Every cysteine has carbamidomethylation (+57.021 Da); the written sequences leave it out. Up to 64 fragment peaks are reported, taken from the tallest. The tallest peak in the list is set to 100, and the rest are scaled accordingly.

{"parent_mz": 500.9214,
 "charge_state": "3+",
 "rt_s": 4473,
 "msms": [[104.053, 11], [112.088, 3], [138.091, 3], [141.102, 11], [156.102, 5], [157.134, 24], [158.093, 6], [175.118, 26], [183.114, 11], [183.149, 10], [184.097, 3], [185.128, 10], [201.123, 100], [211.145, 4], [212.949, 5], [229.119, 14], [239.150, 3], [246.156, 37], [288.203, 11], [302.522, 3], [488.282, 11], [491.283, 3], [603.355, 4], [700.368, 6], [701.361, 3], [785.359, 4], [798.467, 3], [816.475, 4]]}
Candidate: DLADMVRPDLEAR - highly likely
PTMs: none
Molecular formula: C62H105N19O22S
Calculated monoisotopic mass: 1499.7402 Da
Intensity explained: 73%
Bonds covered: 5 of 12
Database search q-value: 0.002
Measured neutral mass: 1499.742 Da
Marked peaks:
104.053 imm. M
112.088 imm. R-NH3
157.134 internal-LA-CO
158.093 y_1-NH3
175.118 y_1
185.128 internal-LA
201.123 a_2
229.119 b_2
246.156 y_2
488.282 y_4
700.368 y_6

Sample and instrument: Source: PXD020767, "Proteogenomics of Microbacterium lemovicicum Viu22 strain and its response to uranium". Material from Microbacterium sp. LEw-1055 was analysed. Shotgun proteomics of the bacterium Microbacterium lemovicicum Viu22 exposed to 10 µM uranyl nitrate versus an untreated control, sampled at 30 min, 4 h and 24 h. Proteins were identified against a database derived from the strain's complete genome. Conditions of this sample: strain: Viu22. Proteolysis was carried out with trypsin. Run on Q Exactive HF.